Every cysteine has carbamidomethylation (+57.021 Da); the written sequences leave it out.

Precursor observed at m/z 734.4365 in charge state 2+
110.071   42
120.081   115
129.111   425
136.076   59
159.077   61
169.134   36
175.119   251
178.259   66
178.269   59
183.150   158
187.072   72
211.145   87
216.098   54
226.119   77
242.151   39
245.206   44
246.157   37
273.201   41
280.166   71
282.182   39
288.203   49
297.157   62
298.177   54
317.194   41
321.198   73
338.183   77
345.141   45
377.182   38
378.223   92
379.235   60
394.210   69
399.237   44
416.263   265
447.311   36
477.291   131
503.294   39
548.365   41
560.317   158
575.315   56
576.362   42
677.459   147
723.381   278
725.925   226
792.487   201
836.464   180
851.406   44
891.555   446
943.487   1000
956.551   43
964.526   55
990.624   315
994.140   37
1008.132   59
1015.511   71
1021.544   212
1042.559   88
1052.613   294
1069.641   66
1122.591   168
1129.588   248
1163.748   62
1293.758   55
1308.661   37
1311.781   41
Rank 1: RLELLQIADAVAR
Confidence: firm
Modified residues: none; Monoisotopic mass: 1466.8569 Da; Backbone bonds with an ion: 5 of 12; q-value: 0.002; From protein: Transcription termination/antitermination protein NusA (nusA, Q2KDZ3); Organism: Rhizobium etli; Neutral mass: 1466.858 Da; Order not fixed by the main ion series: R1-E3, L5-D9, A10-V11
Interpreted peaks: y1 175.119, y2 246.157, b3 399.237, y4 416.263, prec-NH3++ 725.925, y9 956.551, b9 1052.613, y10 1069.641, b12 1293.758

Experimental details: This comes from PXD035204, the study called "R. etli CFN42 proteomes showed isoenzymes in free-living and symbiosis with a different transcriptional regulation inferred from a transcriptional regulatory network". This one is from Rhizobium etli CFN 42. Conditions of this sample: strain: CFN42; material: free-living cells; setting: free-living culture; time: 6 h growth; medium: minimal medium with ammonium chloride and succinate. Proteins were cut into peptides with trypsin. The instrument in this experiment was LTQ; ions were fragmented by HCD.